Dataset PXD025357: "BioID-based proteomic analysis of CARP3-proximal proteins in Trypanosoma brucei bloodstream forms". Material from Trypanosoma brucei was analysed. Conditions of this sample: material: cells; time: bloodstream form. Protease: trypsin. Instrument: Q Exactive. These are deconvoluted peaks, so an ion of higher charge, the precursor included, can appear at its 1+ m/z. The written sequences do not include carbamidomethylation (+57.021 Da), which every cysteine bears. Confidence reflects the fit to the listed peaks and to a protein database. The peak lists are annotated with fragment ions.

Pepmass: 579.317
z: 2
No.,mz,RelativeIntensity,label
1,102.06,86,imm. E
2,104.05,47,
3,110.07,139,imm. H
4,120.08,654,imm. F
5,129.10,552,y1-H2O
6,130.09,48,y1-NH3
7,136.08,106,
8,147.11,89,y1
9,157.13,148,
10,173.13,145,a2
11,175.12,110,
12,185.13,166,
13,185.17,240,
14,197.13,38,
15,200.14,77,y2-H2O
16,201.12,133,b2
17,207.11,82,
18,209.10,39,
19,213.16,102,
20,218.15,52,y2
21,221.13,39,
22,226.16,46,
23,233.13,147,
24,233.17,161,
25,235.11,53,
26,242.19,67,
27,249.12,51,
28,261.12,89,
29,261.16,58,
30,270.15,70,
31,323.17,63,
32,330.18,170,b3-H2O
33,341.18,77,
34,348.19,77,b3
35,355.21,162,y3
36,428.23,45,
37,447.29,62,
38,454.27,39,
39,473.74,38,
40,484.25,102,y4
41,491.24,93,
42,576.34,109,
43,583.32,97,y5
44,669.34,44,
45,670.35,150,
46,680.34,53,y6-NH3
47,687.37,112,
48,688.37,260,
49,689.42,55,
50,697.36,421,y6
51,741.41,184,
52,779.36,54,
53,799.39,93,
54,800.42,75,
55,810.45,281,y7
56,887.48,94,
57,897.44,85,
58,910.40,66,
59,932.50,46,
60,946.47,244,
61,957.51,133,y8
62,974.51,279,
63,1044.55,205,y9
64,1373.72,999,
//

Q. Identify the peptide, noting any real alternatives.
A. {"LSFLNVEHAK": "secure, 99%"}

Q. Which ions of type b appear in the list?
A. b2 and b3.

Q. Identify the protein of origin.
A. Glycerol-3-phosphate dehydrogenase (Tb11.02.5280, Q384S7), residues 556 to 565.

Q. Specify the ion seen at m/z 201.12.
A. The peak at m/z 201.12 is assigned to b2, which represents the first 2 residues (LS), charge 1+.

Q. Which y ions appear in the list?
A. y1, y2, y3, y4, y5, y6, y7, y8 and y9.